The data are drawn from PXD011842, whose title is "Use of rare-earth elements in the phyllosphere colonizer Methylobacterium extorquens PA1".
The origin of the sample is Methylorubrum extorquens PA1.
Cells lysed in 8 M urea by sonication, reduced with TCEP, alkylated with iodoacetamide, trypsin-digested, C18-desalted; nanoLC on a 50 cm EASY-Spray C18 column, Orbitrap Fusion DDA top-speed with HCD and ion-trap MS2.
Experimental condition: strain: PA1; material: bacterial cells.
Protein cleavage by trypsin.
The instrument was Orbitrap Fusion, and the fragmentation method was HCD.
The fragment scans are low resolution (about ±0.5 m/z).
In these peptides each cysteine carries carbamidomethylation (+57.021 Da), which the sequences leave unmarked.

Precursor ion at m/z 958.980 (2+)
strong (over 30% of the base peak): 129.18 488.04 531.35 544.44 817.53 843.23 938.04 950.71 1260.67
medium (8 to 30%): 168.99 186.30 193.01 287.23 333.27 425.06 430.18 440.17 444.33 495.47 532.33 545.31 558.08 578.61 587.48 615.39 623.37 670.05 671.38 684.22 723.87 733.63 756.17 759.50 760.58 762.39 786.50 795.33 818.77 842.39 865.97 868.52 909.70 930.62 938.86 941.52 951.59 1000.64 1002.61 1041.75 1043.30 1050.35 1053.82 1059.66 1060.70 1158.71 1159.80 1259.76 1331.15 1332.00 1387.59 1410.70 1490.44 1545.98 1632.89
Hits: {"GGK(+43.01)SDVATVELGTQPTDAK": "probable, 85%", "anything else": "outside chance, 15%"}
Modified residues: carbamylation on K3
Molecular formula: C79H133N23O32
Calculated mass: 1915.9487 Da
Share of listed intensity explained: 30%
Bonds covered: 9 of 18
Peak assignments: {"y5": 531.35, "y8": 817.53, "y1-H2O": 129.18, "y11": 1158.71, "y10": 1059.66, "y5 13C": 532.33, "y12": 1259.76, "y9": 930.62, "y10 13C": 1060.70, "y3": 333.27, "b6": 587.48, "y7": 760.58, "y11 13C": 1159.80, "b8": 759.50}